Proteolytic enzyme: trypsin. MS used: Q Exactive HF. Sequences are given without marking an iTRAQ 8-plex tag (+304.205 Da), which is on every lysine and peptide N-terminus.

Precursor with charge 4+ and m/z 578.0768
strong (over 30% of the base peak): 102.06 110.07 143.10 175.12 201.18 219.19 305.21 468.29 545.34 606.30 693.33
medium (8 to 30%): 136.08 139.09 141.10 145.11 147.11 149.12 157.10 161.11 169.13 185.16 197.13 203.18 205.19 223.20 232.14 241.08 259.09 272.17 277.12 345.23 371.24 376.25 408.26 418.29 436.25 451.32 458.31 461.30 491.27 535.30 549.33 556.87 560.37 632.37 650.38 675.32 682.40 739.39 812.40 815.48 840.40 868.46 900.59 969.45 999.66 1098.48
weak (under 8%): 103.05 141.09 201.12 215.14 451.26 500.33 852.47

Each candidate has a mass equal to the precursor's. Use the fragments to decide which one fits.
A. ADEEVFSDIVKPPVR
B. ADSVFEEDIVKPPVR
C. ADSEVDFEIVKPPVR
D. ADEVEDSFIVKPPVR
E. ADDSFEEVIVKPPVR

E, peptide ADDSFEEVIVKPPVR. b and y ions matched: 9 for A, 9 for B, 9 for C, 9 for D and 14 for E.

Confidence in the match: 99%
Fragment annotation: 102.06 Imm-E; 175.12 y1; 305.21 tag ion; 371.24 y3; 376.25 b1; 451.26 y4-NH3; 468.29 y4; 491.27 b2; 500.33 y6++; 556.87 y7++; 606.30 b3; 675.32 b4-H2O; 693.33 b4; 812.40 a5; 840.40 b5; 900.59 y5; 969.45 b6; 999.66 y6; 1098.48 b7
Likely interfering peptide: MLTLTGQHSIIGR/3 at m/z 577.66, with 232.14 y2; 345.23 y3; 458.31 y4; 545.34 y5; 549.33 b2; 650.38 b3; 682.40 y6